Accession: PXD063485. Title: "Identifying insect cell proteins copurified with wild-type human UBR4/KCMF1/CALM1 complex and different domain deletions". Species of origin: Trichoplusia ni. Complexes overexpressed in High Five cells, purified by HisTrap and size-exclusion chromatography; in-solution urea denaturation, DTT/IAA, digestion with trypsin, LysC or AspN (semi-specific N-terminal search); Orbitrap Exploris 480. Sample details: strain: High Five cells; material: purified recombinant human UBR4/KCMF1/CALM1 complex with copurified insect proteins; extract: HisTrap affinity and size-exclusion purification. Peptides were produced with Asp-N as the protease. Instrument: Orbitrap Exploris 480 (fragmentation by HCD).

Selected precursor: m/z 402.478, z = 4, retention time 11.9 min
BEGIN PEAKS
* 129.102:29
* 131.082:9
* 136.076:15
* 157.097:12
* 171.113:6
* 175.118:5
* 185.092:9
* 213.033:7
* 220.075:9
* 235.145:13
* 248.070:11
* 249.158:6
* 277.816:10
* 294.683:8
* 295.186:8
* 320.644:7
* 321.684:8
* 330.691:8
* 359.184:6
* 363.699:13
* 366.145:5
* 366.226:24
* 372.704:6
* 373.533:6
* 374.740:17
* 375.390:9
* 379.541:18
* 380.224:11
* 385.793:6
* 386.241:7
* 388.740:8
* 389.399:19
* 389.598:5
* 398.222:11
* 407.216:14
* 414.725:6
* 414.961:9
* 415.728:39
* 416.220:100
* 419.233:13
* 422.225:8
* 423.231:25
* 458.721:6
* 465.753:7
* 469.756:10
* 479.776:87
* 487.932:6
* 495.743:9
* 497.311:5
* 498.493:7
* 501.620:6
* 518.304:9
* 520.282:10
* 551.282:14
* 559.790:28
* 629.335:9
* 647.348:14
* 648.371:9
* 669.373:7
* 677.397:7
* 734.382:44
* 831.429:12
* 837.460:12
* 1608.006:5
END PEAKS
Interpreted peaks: 129.102 [b2^2+], 136.076 [imm Y], 249.158 [b4-NH3^2+], 277.816 [y7^3+], 330.691 [b5-NH3^2+], 359.184 [y6-NH3^2+], 380.224 [b6-NH3^2+], 386.241 [b3], 388.740 [b6^2+], 398.222 [precursor-NH3^4+], 407.216 [y7-H2O^2+], 416.220 [y7^2+], 465.753 [y8^2+], 497.311 [b4-NH3], 518.304 [y4], 629.335 [y5-H2O], 647.348 [y5], 677.397 [b5], 734.382 [y6], 831.429 [y7]
First choice: KKEKYVPSEQRKS
Estimated confidence: 0.99
Mods: none
Monoisotopic mass: 1605.8839 Da
Bond coverage: 7 of 12
Protein match: Large ribosomal subunit protein eL6 (LOC113503104, A0A7E5WJ27)
Species: Trichoplusia ni
Measured neutral mass: 1605.883 Da
Peptide ends: one end was not made by the enzyme
Stretches of unproven order: K4-Y5, Q10-S13